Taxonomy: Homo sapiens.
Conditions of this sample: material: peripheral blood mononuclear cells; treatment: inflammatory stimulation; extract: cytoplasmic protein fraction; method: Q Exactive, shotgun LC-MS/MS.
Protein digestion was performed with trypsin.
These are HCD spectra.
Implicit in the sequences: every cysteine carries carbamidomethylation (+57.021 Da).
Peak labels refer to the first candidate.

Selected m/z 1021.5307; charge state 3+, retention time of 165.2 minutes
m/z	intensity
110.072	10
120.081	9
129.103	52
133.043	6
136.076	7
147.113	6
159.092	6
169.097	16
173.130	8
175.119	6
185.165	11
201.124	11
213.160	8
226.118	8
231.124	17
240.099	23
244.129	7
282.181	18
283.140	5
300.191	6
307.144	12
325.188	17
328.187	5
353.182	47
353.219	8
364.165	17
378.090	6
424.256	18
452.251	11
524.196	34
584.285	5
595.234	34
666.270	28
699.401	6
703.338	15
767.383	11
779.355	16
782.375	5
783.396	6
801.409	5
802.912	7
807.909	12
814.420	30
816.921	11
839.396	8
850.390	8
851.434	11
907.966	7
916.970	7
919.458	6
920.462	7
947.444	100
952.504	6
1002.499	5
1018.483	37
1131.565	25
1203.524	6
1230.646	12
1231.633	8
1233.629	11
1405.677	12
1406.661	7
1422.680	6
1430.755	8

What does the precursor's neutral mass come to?
That works out to 3061.570 Da: (m/z − 1.00728) × 3.

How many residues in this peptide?
30 residues long.

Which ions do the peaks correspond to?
[(147.113, "y_1"), (307.144, "y_2"), (364.165, "y_3"), (524.196, "y_4"), (595.234, "y_5"), (666.270, "y_6"), (779.355, "y_7"), (850.390, "y_8"), (947.444, "y_9"), (1018.483, "y_10"), (1131.565, "y_11"), (1230.646, "y_12"), (1430.755, "y_14"), (240.099, "b_2"), (353.182, "b_3"), (452.251, "b_4"), (919.458, "b_8"), (1233.629, "b_12"), (1405.677, "b_14"), (703.338, "b_14^2"), (767.383, "b_15^2"), (816.921, "b_16^2"), (916.970, "b_18^2"), (129.103, "y_1-H2O"), (814.420, "b_7-H2O"), (1002.499, "b_9-H2O"), (807.909, "b_16-H2O^2"), (851.434, "b_17-H2O^2"), (907.966, "b_18-H2O^2"), (325.188, "a_3"), (424.256, "a_4"), (169.097, "AP internal"), (173.130, "SL-CO internal"), (185.165, "LV-CO internal"), (201.124, "SL internal"), (213.160, "LV internal"), (244.129, "DK internal"), (282.181, "LAP internal"), (300.191, "VSL internal"), (328.187, "LVD internal"), (353.219, "LAPA internal"), (378.090, "CGC internal"), (584.285, "PALAAC internal"), (110.072, "imm(H)"), (133.043, "imm(C(cam))"), (920.462, "b_8+i")]

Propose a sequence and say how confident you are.
(-17.03)-QQLVDKHSTGGVGDKVSLVLAPALAACGCK (confident)

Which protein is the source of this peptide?
Thymidine phosphorylase (TYMP, P19971), residues 110 to 139.

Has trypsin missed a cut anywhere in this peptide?
2 altogether: after K6 and K15.

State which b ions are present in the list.
b2, b3, b4, b8, b12, b14, b15, b16 and b18.

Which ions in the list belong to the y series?
y1, y2, y3, y4, y5, y6, y7, y8, y9, y10, y11, y12 and y14.